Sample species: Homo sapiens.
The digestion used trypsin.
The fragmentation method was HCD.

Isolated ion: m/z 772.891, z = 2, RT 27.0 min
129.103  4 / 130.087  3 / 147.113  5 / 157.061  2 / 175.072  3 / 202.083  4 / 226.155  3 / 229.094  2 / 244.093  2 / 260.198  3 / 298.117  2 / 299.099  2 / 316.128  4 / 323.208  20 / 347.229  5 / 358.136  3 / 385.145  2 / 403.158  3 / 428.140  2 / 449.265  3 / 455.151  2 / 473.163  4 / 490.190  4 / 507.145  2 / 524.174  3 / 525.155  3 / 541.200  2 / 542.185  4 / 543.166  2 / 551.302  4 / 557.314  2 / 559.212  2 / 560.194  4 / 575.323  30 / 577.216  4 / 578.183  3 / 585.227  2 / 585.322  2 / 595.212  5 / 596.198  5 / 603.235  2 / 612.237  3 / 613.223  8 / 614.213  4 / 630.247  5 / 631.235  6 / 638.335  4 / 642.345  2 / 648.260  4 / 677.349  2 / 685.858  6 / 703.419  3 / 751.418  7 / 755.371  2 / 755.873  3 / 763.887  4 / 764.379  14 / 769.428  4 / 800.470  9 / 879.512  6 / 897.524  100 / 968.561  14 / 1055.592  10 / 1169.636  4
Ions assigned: 147.113 [y(1)]; 260.198 [y(2)]; 347.229 [y(3)]; 575.323 [y(5)]; 703.419 [y(6)]; 800.470 [y(7)]; 897.524 [y(8)]; 449.265 [y(8)^2]; 968.561 [y(9)]; 1055.592 [y(10)]; 1169.636 [y(11)]; 585.322 [y(11)^2]; 642.345 [y(12)^2]; 685.858 [y(13)^2]; 175.072 [b(2)]; 490.190 [b(5)]; 577.216 [b(6)]; 648.260 [b(7)]; 129.103 [y(1)-H2O]; 130.087 [y(1)-NH3]; 557.314 [y(5)-H2O]; 879.512 [y(8)-H2O]; 677.349 [y(13)-NH3^2]; 157.061 [b(2)-H2O]; 244.093 [b(3)-H2O]; 358.136 [b(4)-H2O]; 473.163 [b(5)-NH3]; 559.212 [b(6)-H2O]; 560.194 [b(6)-NH3]; 630.247 [b(7)-H2O]; 631.235 [b(7)-NH3]; 763.887 [p-H2O^2]; 764.379 [p-NH3^2]; 202.083 [int SN]; 226.155 [int PK]; 229.094 [int NN]; 298.117 [int SNN-H2O]; 316.128 [int SNN]; 323.208 [int PPK]; 403.158 [int SSNN]; 551.302 [int PPKPM]; 638.335 [int PPKPMS]
Candidates, best first:
1. SSSNNSAPPKPMSLK: confident
Chemical formula: C64H109N19O23S
Calculated mass: 1543.7664 Da
Share of listed intensity explained: 82%
From protein: T-complex protein 10A homolog 1 (TCP10L, Q8TDR4)
Residues: 157-171